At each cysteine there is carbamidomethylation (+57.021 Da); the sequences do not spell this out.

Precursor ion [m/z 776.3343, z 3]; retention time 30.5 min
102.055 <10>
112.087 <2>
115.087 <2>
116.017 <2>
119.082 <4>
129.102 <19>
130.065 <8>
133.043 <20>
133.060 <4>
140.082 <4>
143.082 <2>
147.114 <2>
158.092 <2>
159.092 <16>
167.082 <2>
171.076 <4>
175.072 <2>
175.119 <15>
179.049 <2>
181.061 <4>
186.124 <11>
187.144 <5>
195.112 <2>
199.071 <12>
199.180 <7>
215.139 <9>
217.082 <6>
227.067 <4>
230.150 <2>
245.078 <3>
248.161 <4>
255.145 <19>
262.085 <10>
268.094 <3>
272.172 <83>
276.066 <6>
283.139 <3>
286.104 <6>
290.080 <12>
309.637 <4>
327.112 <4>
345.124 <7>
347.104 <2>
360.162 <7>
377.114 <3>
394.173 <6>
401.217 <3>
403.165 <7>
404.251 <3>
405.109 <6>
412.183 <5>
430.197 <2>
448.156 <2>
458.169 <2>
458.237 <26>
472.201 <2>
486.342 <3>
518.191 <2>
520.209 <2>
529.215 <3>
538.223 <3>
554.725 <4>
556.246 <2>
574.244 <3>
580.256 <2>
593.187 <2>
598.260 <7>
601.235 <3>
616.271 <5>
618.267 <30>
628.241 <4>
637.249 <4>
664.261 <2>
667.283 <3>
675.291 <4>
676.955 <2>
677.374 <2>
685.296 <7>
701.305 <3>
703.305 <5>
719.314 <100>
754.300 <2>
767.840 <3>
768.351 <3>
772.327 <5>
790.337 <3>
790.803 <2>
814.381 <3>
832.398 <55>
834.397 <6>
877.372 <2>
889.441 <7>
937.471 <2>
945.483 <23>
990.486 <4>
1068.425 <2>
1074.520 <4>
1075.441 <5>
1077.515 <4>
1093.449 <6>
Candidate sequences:
1. EDGKWSSSTDCELITCGEPR (prob. 99%)
Formula: C94H147N27O38S2; Matched intensity: 75%; Precursor neutral mass: 2325.981 Da; Order not shown by the fragments: E1-D2, G3-K4
Fragment assignments:
- a1, 102.055
- immonium R-NH3, 112.087
- immonium C(cam), 133.043
- y1-NH3, 158.092
- immonium W, 159.092
- int(SS), 175.072
- y1, 175.119
- int(GK), 186.124
- int(IT-CO), 187.144
- int(IT), 215.139
- a2, 217.082
- b2-H2O, 227.067
- b2, 245.078
- y2-NH3, 255.145
- int(TC), 262.085
- y2, 272.172
- int(DC), 276.066
- int(CE), 290.080
- y5 2+, 309.637
- int(CGE), 347.104
- y6 2+, 360.162
- int(TDC), 377.114
- y3, 401.217
- int(CEL), 403.165
- int(DCE), 405.109
- b4-H2O, 412.183
- b4, 430.197
- y4, 458.237
- int(DCEL), 518.191
- b10-H2O 2+, 538.223
- b5-H2O, 598.260
- y5-NH3, 601.235
- b5, 616.271
- y5, 618.267
- y11 2+, 675.291
- b6-H2O, 685.296
- y6-H2O, 701.305
- b6, 703.305
- y6, 719.314
- b7-H2O, 772.327
- b7, 790.337
- y7-H2O, 814.381
- y7, 832.398
- b8, 877.372
- y8, 945.483
- b19-NH3 2+, 1068.425
- y9, 1074.520
- b10-H2O, 1075.441
- b10, 1093.449

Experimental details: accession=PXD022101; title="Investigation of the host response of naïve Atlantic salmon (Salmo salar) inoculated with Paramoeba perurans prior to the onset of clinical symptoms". Taxon: Salmo salar. Experimental condition: material: blood serum. The peptides come from proteins digested with trypsin. Recorded with HCD fragmentation (instrument: Q Exactive).